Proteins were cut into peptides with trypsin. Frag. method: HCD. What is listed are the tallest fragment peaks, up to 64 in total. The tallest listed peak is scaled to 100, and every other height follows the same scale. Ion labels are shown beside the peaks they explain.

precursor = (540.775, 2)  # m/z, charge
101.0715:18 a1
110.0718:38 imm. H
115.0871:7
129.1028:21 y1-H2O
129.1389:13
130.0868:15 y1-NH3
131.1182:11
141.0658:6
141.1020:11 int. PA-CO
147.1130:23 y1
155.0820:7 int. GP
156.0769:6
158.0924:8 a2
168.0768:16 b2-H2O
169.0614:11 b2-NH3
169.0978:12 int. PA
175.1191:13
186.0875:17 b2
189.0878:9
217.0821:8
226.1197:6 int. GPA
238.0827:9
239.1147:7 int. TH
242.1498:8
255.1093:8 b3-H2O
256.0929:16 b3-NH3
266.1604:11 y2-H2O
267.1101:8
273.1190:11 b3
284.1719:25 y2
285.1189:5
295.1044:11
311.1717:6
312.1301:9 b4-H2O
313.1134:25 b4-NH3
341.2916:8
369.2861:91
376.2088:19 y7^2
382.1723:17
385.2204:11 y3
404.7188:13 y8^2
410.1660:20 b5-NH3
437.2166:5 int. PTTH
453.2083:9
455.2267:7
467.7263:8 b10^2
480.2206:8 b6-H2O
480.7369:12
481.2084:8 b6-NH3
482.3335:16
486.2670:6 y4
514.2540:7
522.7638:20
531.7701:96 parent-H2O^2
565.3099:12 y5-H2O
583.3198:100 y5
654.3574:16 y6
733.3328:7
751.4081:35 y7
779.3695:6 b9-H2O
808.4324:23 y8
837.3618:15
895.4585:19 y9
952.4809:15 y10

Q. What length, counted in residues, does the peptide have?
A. Residue count: 11.

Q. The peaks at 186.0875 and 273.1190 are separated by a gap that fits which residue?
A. Measured gap 87.0315 versus residue mass 87.0320: a match to serine (S).

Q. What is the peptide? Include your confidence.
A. QGSGPAPTTHK [confident, 99%]

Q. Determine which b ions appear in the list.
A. b2, b3 and b10.